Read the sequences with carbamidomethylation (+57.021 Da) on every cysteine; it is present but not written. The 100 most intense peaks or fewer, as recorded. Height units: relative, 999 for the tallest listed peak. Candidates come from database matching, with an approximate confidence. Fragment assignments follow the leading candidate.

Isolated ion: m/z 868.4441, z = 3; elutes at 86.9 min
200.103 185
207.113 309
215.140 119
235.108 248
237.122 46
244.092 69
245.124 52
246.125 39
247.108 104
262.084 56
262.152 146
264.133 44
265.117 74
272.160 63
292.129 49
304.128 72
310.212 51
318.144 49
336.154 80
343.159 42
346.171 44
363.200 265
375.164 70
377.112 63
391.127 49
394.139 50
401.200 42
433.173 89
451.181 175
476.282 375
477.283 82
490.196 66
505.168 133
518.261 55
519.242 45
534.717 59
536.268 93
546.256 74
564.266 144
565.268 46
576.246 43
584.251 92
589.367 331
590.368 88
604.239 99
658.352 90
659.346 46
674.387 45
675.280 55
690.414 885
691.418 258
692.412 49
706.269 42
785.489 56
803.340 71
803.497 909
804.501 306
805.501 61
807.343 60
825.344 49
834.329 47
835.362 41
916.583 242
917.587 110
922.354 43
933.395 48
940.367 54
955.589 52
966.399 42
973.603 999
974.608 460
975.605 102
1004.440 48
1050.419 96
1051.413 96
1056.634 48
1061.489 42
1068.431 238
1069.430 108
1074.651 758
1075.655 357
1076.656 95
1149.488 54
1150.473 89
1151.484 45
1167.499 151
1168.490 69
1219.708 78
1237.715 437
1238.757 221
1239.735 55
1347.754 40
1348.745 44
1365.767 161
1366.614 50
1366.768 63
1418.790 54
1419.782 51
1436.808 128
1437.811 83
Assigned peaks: y9 973.603, y7 803.497, y6 690.414, y10 1074.651, y9+i 974.608, y11 1237.715, y4 476.282, y10+i 1075.655, y5 589.367, a2 207.113, y7+i 804.501, y3 363.200, y6+i 691.418, b2 235.108, y8 916.583, b9 1068.431, internal AQ 200.103, b4 451.181, y12 1365.767, b10 1167.499, y2 262.152, b5 564.266, internal NM[Oxidation]DQ 505.168, y13 1436.808, internal LT 215.140, y8+i 917.587, b9+i 1069.430, internal YT-18 247.108, y9+2i 975.605, b9-18 1050.419, y10+2i 1076.656, a5 536.268, b10-17 1150.473, b4-18 433.173, y5+i 590.368, y13+i 1437.811, y4+i 477.283, b3 336.154, y11-18 1219.708, internal YT 265.117, b5-18 546.256, internal DQ 244.092, internal DINM[Oxidation] 490.196, internal NM[Oxidation]D 377.112, y12+i 1366.768, internal TGI 272.160, y7+2i 805.501, internal NM[Oxidation] 262.084, y7-18 785.489, b10-18 1149.488, b8 940.367, y13-18 1418.790, y2-17 245.124, y9-18 955.589, y13-18+i 1419.782, internal M[Oxidation]DQ 391.127, b3-18 318.144, internal QY 292.129, b7 825.344, y10-18 1056.634, internal YT-28 237.122, b5+i 565.268, y12-18^2 674.387, b10-17+i 1151.484, internal QY-28 264.133, y12-17 1348.745, y3-17 346.171, b8-18 922.354, internal DIN 343.159, y12-18 1347.754
Best match: AYTDINM[Oxidation]DQVAQYTGILTLITSR
ID confidence: strong, 90%
Precursor mass error: +6.0 ppm
Intensity explained: 86%
Bonds covered: 19 of 22
Protein match: Uncharacterized protein (DPMN_187041, A0A9D4I8P9)
Position in protein: 463-485
Protein's organism: Dreissena polymorpha
Neutral mass: 2602.310 Da

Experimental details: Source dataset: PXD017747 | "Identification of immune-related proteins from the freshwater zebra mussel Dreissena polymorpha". Derived from Dreissena polymorpha. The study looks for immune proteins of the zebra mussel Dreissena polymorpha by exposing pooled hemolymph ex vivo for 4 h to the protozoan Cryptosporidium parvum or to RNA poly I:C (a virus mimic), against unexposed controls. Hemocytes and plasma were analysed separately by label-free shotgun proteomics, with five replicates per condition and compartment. Protease: trypsin. MS used: Q Exactive HF.